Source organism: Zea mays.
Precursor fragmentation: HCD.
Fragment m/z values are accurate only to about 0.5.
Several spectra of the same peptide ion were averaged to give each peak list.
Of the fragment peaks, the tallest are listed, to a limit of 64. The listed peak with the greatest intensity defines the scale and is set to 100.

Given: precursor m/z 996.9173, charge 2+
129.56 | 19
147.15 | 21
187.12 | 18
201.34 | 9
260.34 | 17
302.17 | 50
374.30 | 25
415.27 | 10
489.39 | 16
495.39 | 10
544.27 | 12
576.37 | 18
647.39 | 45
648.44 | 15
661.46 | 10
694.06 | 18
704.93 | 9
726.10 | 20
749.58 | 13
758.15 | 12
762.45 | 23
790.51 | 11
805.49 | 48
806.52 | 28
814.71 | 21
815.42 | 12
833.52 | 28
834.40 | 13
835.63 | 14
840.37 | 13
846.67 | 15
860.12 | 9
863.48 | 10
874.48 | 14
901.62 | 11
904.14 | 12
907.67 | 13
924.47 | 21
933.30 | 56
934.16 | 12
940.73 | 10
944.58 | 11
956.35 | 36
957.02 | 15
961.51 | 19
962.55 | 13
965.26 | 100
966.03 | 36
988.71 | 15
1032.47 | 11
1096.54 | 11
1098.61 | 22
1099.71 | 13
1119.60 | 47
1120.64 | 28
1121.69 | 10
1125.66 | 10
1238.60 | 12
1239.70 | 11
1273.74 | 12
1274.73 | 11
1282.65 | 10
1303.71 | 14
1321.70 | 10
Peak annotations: y1 at 147.15; y2 at 260.34; y3 at 374.30; y4 at 489.39; y5 at 576.37; y6 at 647.39; y7 at 762.45; y8 at 833.52; y9 at 961.51; y10 at 1098.61; y15^2 at 846.67; y16^2 at 904.14; b2 at 187.12; b3 at 302.17; b4 at 415.27; b5 at 544.27; b9 at 1032.47; y8-H2O at 815.42; y6+i at 648.44; y8+i at 834.40; y9+i at 962.55; y10+i at 1099.71
Candidates, best first: {"DADIEM(+15.99)GM(+15.99)HQADASDNLK": "99%"}
Bonds covered: 14 of 17